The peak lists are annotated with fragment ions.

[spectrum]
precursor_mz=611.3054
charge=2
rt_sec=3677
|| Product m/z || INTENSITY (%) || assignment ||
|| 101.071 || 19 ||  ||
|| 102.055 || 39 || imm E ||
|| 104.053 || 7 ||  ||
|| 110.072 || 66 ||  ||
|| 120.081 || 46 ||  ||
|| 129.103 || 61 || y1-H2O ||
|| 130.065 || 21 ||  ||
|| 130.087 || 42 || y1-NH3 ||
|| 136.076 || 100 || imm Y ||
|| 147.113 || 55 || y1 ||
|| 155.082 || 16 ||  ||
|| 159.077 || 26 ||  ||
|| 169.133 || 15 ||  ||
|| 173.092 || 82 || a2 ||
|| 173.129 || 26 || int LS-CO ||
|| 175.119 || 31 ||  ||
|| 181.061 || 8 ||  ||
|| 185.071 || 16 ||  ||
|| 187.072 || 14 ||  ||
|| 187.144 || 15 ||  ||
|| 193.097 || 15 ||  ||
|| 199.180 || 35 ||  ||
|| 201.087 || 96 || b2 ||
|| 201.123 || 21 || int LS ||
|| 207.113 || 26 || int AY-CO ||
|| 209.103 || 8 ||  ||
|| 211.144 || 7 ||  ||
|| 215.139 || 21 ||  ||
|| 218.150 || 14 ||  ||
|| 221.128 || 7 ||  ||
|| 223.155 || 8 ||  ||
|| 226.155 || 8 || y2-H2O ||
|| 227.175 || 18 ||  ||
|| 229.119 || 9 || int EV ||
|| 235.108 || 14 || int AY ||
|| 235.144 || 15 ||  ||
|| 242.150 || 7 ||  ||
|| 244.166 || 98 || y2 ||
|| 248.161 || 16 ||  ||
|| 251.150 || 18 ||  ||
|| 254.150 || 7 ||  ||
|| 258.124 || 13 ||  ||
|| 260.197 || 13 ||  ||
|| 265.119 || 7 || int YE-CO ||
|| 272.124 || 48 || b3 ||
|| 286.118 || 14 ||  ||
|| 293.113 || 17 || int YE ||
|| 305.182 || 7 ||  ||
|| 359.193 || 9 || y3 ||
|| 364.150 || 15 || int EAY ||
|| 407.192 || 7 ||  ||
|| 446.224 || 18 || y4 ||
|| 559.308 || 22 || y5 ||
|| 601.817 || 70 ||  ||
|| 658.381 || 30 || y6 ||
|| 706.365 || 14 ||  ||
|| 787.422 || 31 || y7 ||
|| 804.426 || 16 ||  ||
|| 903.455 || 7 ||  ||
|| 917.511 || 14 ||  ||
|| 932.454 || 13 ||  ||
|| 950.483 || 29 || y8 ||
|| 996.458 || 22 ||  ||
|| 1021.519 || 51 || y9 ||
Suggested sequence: AEAYEVLSDPK
Probability: 99%
Formula: C54H84N12O20 | Calculated mass: 1220.5925 Da | Share of listed intensity explained: 57% | Bonds covered: 9 of 10 | Taxon: Homo sapiens | Order taken from the database: A1-E2

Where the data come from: This sample is of Homo sapiens origin. Conditions of this sample: material: saliva; clinical group: healthy; fraction: 3. Spectra were acquired by HCD fragmentation.